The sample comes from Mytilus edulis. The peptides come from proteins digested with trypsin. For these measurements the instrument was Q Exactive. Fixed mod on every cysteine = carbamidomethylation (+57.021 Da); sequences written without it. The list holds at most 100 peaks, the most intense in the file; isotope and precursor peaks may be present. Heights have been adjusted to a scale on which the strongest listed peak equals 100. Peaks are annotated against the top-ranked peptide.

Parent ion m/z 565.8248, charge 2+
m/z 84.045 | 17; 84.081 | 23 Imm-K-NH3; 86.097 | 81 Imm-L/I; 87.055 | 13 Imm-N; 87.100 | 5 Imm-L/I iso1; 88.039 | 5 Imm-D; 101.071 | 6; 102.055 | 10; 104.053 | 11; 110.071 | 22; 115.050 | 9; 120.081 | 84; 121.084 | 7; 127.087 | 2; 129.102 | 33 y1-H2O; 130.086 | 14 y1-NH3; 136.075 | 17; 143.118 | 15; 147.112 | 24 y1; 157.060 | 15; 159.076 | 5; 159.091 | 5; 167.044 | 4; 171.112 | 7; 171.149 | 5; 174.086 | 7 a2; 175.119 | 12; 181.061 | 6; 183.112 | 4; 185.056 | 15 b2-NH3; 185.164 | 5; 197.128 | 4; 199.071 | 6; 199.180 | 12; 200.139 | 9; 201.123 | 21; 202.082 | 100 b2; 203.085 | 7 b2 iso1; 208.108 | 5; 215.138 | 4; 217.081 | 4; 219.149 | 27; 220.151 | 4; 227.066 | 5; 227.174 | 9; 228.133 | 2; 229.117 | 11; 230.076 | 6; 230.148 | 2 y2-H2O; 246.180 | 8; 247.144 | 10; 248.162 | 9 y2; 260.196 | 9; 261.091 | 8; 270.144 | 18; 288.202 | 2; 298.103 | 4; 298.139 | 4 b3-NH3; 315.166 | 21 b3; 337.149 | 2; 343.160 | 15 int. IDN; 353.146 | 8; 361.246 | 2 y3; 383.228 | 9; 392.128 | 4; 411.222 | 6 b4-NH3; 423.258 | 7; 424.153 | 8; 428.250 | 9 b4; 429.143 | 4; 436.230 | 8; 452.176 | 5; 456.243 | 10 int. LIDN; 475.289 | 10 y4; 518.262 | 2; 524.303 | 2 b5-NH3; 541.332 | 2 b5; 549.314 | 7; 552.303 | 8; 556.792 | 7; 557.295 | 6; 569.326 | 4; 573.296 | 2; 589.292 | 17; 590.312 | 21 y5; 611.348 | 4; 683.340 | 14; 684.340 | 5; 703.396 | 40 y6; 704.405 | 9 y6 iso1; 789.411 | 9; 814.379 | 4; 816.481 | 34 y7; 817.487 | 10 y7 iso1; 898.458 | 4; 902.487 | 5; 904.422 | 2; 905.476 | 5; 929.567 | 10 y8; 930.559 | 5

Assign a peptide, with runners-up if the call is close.
SNILIDNLTK (99%)
Probably mixed in: EDAMMEYLK/2 at m/z 565.25, with y2 = 260.20, y3 = 423.26, y4 = 552.30, y5 = 683.34, y6 = 814.38